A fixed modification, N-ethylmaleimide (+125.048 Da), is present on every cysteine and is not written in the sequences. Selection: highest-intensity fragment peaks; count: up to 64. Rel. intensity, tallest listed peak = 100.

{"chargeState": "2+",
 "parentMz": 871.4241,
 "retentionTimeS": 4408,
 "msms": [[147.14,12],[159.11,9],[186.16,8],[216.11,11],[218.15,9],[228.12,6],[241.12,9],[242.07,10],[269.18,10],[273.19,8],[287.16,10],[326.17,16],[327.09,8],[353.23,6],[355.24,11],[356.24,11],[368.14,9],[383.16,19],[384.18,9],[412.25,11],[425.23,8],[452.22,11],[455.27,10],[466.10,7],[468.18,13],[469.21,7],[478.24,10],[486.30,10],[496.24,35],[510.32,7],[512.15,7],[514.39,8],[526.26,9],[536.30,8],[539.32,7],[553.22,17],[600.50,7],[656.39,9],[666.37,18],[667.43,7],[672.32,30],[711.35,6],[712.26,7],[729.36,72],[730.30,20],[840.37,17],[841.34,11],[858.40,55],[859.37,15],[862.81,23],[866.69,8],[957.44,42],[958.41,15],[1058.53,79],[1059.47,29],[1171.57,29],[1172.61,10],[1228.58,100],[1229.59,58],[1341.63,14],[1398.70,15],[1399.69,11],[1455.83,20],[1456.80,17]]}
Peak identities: 147.14 = y1 +K, 218.15 = y2 +A, 672.32 = y5 +PCE, 729.36 = y6 +G, 858.40 = y7 +E, 957.44 = y8 +V, 1058.53 = y9 +T, 1171.57 = y10 +L, 1228.58 = y11 +G, 1341.63 = y12 +L, 1398.70 = y13 +G, 1455.83 = y14 +G, 186.16 = b3 +GAG, 287.16 = b4 +T, 514.39 = b7 +GGL, 711.35 = y6-H2O, 712.26 = y6-NH3, 840.37 = y7-H2O, 269.18 = b4-H2O, 326.17 = b5-H2O, 383.16 = b6-H2O, 496.24 = b7-H2O, 553.22 = b8-H2O, 666.37 = b9-H2O, 486.30 = a7, 656.39 = a9, 667.43 = b9-H2O+i, 730.30 = y6+i, 859.37 = y7+i, 958.41 = y8+i, 1059.47 = y9+i, 1172.61 = y10+i, 1229.59 = y11+i, 1399.69 = y13+i, 1456.80 = y14+i
Candidate: GAGTGGLGLTVEGPCEAK
Confidence: 99%
Theoretical neutral mass: 1740.8353 Da; Matched intensity: 76%; Bond coverage: 13 of 17; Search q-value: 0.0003; Order not fixed by the main ion series: G1-G3, P14-E16

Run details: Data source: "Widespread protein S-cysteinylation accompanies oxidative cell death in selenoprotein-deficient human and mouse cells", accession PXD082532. Species listed for the study: Homo sapiens and Mus musculus. The sample: extract: in-gel tryptic digest. Digested with trypsin. Note that the data were acquired on Orbitrap Fusion Lumos with HCD fragmentation. Fragments were measured at unit resolution, so match them within 0.5 m/z.